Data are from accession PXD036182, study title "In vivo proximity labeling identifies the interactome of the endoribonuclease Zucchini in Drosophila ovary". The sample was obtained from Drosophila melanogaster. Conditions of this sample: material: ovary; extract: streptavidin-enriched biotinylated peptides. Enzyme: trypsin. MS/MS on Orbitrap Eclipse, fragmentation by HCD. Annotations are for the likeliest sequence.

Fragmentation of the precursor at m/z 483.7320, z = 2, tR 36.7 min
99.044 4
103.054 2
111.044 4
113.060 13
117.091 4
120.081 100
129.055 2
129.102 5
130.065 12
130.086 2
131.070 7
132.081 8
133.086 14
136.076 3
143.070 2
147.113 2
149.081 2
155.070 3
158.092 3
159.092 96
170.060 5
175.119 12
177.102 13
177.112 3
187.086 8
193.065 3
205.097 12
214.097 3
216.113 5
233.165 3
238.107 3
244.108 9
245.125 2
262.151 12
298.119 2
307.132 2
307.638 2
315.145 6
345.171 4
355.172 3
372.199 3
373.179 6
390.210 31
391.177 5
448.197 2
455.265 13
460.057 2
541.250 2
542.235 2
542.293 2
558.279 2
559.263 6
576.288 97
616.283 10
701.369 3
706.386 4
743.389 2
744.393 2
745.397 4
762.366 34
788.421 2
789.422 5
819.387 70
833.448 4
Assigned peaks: 120.081 is imm. F | 576.288 is y(4) | 159.092 is imm. W | 819.387 is y(6) | 762.366 is y(5) | 390.210 is y(3) | 177.102 is a(2) | 262.151 is y(2) | 175.119 is y(1) | 205.097 is b(2) | 244.108 is internal GW | 187.086 is b(2)-H2O | 373.179 is y(3)-NH3 | 559.263 is y(4)-NH3 | 315.145 is internal WQ | 216.113 is internal GW-CO | 391.177 is b(3) | 372.199 is y(3)-H2O | 158.092 is y(1)-NH3 | 558.279 is y(4)-H2O | 245.125 is y(2)-NH3
Proposed sequence: FGWWQSR
How sure: very high
Modifications: none
Molecular formula: C47H59N13O10
Precursor error: -1.4 ppm
Matched intensity: 75%
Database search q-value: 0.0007
Observed mass: 965.449 Da
Order not fixed by the main ion series: none